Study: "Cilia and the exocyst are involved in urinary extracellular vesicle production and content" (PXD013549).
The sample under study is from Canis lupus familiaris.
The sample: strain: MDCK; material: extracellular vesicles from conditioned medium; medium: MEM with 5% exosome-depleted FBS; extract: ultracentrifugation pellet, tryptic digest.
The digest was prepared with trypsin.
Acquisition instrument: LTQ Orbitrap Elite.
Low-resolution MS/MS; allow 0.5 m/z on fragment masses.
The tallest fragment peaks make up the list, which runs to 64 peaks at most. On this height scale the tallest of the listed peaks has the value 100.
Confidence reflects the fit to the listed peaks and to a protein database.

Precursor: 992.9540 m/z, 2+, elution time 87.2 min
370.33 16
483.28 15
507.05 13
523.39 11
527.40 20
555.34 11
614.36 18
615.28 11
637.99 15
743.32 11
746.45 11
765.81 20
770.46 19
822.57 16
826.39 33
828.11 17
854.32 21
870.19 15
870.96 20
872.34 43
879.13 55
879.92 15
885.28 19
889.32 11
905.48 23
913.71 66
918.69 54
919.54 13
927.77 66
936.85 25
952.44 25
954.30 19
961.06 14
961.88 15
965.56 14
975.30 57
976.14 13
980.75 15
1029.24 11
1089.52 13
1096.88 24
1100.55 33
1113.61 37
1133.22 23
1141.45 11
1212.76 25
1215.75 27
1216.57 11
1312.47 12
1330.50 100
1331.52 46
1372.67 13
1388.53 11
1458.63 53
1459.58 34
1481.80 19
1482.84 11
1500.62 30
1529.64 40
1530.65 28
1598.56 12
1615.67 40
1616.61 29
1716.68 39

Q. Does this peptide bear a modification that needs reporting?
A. The answer is no.

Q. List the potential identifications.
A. LDNLAKDDLDEEEDTHL [very high]

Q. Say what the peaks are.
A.
- 370.33: y3
- 614.36: y5
- 743.32: y6
- 872.34: y7
- 1100.55: y9
- 1330.50: y11
- 1458.63: y12
- 1529.64: y13
- 765.81: y13 2+
- 879.13: y15 2+
- 936.85: y16 2+
- 527.40: b5
- 770.46: b7
- 885.28: b8
- 1113.61: b10
- 1500.62: b13
- 1615.67: b14
- 1716.68: b15
- 854.32: y7-H2O
- 1312.47: y11-H2O
- 1598.56: b14-NH3
- 1331.52: y11 isotope
- 1459.58: y12 isotope
- 1530.65: y13 isotope
- 1616.61: b14 isotope